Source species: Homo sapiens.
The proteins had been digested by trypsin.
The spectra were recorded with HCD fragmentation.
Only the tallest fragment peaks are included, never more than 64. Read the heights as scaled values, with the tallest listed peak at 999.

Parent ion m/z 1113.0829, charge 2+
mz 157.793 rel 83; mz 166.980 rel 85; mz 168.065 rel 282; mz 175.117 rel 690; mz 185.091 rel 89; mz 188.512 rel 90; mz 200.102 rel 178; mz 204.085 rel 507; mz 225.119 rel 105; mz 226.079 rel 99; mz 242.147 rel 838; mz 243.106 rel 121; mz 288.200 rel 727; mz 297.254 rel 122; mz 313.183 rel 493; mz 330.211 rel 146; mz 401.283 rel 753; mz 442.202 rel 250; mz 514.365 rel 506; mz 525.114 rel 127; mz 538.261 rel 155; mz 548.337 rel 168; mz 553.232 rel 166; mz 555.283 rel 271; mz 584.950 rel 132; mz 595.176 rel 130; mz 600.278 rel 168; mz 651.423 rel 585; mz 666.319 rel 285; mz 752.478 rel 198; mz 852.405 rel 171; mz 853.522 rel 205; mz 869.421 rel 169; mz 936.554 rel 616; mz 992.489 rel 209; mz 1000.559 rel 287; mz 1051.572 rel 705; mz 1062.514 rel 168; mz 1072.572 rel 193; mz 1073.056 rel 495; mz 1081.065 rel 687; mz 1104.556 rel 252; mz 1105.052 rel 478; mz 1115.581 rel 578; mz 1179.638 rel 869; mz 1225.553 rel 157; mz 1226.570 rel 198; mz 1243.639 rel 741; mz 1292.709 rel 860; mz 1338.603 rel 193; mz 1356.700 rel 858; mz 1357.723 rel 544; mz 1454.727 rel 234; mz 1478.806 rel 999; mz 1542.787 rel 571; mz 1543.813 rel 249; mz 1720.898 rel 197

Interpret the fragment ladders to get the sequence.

With a charge of 2+, the precursor at m/z 1113.0829 amounts to 2224.151 Da as a neutral molecule.

y series read C-terminus first; origin at water plus a proton (19.018):
y1 175.117: +156.099 = R
y2 288.200: +113.083 = L/I
y3 401.283: +113.083 = L/I
y4 514.365: +113.082 = L/I
y5 651.423: +137.058 = H
y6 752.478: +101.055 = T
y7 853.522: +101.044 = T
y8 1000.559: +147.037 = M(+15.99)
y9 1115.581: +115.022 = D
y10 1243.639: +128.058 = Q
y12 1542.787: +299.148 = a gap, perhaps L/I + W
Step from the last y ion to MH+: 682.37 = a stretch of undetermined residues

b ions, from the N-terminus, starting at a proton (1.007):
b2 242.147: +241.140 = a gap, perhaps L/I + Q
b3 313.183: +71.036 = A
b5 555.283: +242.100 = a gap, perhaps N + Q
b7 869.421: +314.138 = a gap, perhaps Q + W

b 555.283 plus y 1542.787 differs from the neutral mass plus two protons by 128.10 = Q
b 869.421 plus y 1542.787 differs from the neutral mass plus two protons by 186.04 = W
b 869.421 plus y 1243.639 differs from the neutral mass plus two protons by 113.11 = L/I

From these steps alone: <gap 241.140>A<gap 242.100>QWLQDM[Oxidation]TTHLLLR. L is written for L/I.

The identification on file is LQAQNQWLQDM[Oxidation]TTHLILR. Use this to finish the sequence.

241.140 = LQ (calculated 241.143)
242.100 = QN (calculated 242.102)
Whole peptide: calculated 2224.142 Da, measured 2224.151.

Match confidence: 99%
Peaks accounted for:
* 175.117 = y1
* 200.102 = internal QA
* 225.119 = b2-NH3
* 242.147 = b2
* 243.106 = internal QN
* 288.200 = y2
* 313.183 = b3
* 401.283 = y3
* 442.202 = internal QAQN
* 514.365 = y4
* 538.261 = b5-NH3
* 555.283 = b5
* 651.423 = y5
* 666.319 = b6-NH3
* 752.478 = y6
* 852.405 = b7-NH3
* 853.522 = y7
* 869.421 = b7
* 936.554 = y8-CH4SO
* 992.489 = y16++
* 1000.559 = y8
* 1081.065 = p-CH4SO++
* 1104.556 = p-NH3++
* 1105.052 = p-NH3++ isotope
* 1115.581 = y9
* 1179.638 = y10-CH4SO
* 1243.639 = y10
* 1356.700 = y11
* 1478.806 = y12-CH4SO
* 1542.787 = y12
* 1720.898 = y14-CH4SO